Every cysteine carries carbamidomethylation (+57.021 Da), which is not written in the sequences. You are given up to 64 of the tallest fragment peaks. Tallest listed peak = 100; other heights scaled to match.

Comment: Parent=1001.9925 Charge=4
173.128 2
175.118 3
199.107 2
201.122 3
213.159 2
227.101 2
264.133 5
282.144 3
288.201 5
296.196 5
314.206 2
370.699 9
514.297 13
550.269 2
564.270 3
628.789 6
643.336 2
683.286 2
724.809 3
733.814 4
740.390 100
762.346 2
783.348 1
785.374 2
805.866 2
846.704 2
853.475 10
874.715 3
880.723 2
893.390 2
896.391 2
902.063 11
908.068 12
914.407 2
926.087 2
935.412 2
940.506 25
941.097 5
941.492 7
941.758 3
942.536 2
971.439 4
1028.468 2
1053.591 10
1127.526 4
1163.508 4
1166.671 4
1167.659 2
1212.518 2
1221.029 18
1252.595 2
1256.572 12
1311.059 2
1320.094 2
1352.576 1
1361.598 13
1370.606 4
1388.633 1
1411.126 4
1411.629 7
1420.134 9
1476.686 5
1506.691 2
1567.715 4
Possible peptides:
* VDTTRPDADGVEPSTSGLDHQM[Oxidation]DPTTVLLSLPEPELR (confidence 99%)
Modifications: oxidation on M22; Chemical formula: C169H274N46O64S; Intensity explained: 78%; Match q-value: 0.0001; Measured neutral mass: 4003.941 Da
Fragment annotation: y6 740.390 | y8 940.506 | b23²⁺ 1221.029 | y4 514.297 | b26-H2O²⁺ 1361.598 | b12 1256.572 | y7 853.475 | y9 1053.591 | y6²⁺ 370.699 | b27²⁺ 1420.134 | b27-NH3²⁺ 1411.629 | b12²⁺ 628.789 | b28²⁺ 1476.686 | internal TVL-H2O 296.196 | y2 288.201 | b9 971.439 | b11 1127.526 | b30-H2O²⁺ 1567.715 | b26²⁺ 1370.606 | y10 1166.671 | b22²⁺ 1163.508 | b27-H2O²⁺ 1411.126 | y1 175.118 | b11²⁺ 564.270 | internal TV 201.122 | b7 785.374 | internal PT 199.107 | b10 1028.468 | internal EP 227.101 | b23-NH3²⁺ 1212.518 | internal TV-CO 173.128 | internal TVL 314.206 | b16-H2O²⁺ 805.866 | b25-H2O²⁺ 1311.059 | y5 643.336 | b24³⁺ 846.704 | internal VL 213.159 | b15-H2O²⁺ 762.346

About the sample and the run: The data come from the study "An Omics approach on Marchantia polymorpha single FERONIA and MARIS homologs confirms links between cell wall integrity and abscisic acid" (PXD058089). The sample under study is from Marchantia polymorpha. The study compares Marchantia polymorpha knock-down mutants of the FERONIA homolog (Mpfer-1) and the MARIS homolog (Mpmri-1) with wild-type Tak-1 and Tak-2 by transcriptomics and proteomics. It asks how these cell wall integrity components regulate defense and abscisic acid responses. The protease used was trypsin. How were the spectra acquired? On Q Exactive Plus, using HCD.